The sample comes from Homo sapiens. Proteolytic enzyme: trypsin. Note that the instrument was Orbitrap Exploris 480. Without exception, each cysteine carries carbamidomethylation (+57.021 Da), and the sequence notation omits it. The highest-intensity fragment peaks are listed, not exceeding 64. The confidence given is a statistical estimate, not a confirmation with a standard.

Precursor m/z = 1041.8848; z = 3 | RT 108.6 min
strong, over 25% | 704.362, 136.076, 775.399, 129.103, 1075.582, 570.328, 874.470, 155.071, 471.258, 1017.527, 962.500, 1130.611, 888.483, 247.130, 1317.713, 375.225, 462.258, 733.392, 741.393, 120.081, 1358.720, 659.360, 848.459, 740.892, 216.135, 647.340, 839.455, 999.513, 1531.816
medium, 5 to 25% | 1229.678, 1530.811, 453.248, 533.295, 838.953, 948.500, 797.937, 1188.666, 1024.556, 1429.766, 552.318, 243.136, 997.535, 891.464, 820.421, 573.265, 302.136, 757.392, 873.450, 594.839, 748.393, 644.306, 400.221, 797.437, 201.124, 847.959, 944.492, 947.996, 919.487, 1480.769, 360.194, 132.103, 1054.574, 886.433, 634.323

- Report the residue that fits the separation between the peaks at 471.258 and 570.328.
  Here the gap is 99.070, a match for valine (V) with its residue mass of 99.068.

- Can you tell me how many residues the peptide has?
  Residues: 31.

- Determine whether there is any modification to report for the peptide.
  No.

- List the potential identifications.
  VGATAAVYSAAILEYLTAEVLELAGNASKDL (high)

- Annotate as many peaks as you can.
  129.103 a2, 132.103 y1, 136.076 imm(Y), 216.135 SK internal, 243.136 LE internal, 247.130 y2, 302.136 TAE internal, 375.225 y3, 400.221 b5, 453.248 b6-H2O, 462.258 y4, 471.258 b6, 533.295 y5, 552.318 b7-H2O, 570.328 b7, 647.340 y6, 704.362 y7, 733.392 b8, 757.392 y8-H2O, 775.399 y8, 820.421 b9, 873.450 b10-H2O, 888.483 y9, 891.464 b10, 944.492 b11-H2O, 962.500 b11, 999.513 y10-H2O, 1017.527 y10, 1075.582 b12, 1130.611 y11, 1188.666 b13, 1229.678 y12, 1317.713 b14, 1358.720 y13, 1429.766 y14, 1480.769 b15, 1530.811 y15, 1531.816 y15 M+1

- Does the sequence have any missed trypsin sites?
  1, on the C-terminal side of K29.

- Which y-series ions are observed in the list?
  y1, y2, y3, y4, y5, y6, y7, y8, y9, y10, y11, y12, y13, y14 and y15.

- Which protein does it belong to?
  Histone H2A.Z (H2AZ1, P0C0S5), residues 47 to 77 (shared; other genes: 1).

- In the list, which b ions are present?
  b5, b6, b7, b8, b9, b10, b11, b12, b13, b14 and b15.